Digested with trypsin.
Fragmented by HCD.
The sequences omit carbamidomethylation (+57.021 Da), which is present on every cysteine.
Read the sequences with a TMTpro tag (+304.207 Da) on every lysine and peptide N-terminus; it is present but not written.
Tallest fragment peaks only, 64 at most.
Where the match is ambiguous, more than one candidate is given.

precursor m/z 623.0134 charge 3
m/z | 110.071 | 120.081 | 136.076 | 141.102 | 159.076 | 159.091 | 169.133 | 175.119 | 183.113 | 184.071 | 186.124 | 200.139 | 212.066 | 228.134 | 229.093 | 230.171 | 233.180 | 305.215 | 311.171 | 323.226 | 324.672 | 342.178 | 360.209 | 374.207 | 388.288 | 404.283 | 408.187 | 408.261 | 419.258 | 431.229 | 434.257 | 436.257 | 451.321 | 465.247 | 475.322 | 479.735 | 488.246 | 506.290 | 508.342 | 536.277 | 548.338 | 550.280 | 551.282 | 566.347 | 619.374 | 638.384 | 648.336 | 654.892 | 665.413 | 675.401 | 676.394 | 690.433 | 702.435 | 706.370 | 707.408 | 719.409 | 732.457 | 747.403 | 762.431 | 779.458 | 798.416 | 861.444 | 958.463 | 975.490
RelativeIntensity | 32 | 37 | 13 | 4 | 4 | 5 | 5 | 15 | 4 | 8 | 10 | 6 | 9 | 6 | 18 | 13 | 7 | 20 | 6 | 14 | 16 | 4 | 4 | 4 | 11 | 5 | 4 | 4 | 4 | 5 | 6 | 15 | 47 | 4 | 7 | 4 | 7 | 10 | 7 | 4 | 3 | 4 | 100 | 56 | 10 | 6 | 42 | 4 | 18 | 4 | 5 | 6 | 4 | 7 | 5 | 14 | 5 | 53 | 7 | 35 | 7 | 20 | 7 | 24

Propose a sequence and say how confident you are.
* MDPVNNINVDK: very high

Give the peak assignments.
200.139 = int(NI-CO); 228.134 = int(NI); 229.093 = int(NN); 305.215 = whole tag; 311.171 = int(PVN); 342.178 = int(NNI); 408.261 = a1; 436.257 = b1; 451.321 = y1; 548.338 = y2-H2O; 551.282 = b2; 566.347 = y2; 648.336 = b3; 665.413 = y3; 719.409 = a4; 747.403 = b4; 762.431 = y4-NH3; 779.458 = y4; 861.444 = b5; 958.463 = b6-NH3; 975.490 = b6

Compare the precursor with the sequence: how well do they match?
m/z calculated: 623.0128. Resulting error: +0.9 ppm.

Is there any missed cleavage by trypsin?
Count: 0.

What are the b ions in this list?
b1, b2, b3, b4, b5 and b6.

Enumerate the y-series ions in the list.
y1, y2, y3 and y4.